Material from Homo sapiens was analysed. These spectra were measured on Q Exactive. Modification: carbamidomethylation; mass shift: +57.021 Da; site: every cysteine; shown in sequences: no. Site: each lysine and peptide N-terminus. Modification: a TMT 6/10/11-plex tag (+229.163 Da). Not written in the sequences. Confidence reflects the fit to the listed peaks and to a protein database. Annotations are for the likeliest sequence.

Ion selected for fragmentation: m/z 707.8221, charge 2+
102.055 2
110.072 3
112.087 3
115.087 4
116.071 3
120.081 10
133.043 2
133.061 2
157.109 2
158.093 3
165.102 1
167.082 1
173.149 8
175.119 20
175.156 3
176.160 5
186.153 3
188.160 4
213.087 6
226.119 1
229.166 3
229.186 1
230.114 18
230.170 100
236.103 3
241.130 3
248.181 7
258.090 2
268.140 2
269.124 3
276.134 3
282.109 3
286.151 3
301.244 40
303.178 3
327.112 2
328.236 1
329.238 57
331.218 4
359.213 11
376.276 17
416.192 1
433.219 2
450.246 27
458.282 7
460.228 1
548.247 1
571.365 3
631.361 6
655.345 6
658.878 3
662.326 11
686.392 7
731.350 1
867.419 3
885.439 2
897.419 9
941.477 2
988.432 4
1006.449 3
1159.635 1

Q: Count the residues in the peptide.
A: Its length is 9 residues.

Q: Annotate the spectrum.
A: y1 +R (175.119); y2 +Q (303.178); y3 +F (450.246); y5 +PD (662.326); b1 +V (329.238); y1-18 (157.109); y1-17 (158.093); y2-17 (286.151); y3-17 (433.219); y4-17 (548.247); y6-98 (731.350); y8-98 (988.432); b4-98 (655.345); b6-98 (867.419); a1 (301.244); internal PD (213.087); internal PC (258.090); internal FQ (276.134); Imm-R-17 (112.087); Imm-F (120.081); Imm-C(cam) (133.043); tag ion (230.170)

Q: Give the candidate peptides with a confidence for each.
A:
#1 VPCS[+79.9663]PDFQR (0.99)

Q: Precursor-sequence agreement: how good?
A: Since the calculated m/z is 707.8230, the error works out to -1.3 ppm.

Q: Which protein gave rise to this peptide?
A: Very large A-kinase anchor protein (CRYBG3, Q68DQ2), residues 392 to 400.